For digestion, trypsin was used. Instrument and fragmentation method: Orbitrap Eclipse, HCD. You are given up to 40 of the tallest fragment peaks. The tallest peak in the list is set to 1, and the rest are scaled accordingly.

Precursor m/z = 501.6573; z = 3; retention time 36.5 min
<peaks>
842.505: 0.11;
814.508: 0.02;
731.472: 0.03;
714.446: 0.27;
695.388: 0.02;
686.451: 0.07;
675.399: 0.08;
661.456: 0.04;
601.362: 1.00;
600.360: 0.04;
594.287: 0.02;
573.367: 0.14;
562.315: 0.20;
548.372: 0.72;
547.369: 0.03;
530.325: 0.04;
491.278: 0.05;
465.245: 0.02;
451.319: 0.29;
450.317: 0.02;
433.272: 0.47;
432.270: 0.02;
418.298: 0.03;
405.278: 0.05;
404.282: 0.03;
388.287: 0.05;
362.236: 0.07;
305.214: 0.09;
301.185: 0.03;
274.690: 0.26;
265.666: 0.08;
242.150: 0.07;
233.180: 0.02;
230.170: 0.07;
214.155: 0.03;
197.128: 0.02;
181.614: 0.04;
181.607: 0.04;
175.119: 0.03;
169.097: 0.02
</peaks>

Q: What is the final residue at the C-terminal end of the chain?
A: Lysine, i.e. K.

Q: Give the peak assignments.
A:
m/z 601.362: b4
m/z 548.372: y2
m/z 433.272: b2
m/z 451.319: y1
m/z 714.446: b5
m/z 274.690: y2^2
m/z 573.367: a4
m/z 842.505: b6
m/z 305.214: intact tag
m/z 686.451: a5
m/z 362.236: b1
m/z 242.150: internal LQ
m/z 405.278: a2
m/z 661.456: y3
m/z 530.325: b3
m/z 214.155: internal LQ-28
m/z 814.508: a6
m/z 169.097: internal AP

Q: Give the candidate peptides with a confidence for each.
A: (+304.21)-GAPALQLPK(+304.21)
Assignment confidence: firm

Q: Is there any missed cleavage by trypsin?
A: It has none.

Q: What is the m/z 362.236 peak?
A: The annotation at m/z 362.236 is b1, which stands for the first residue (G), charge 1+.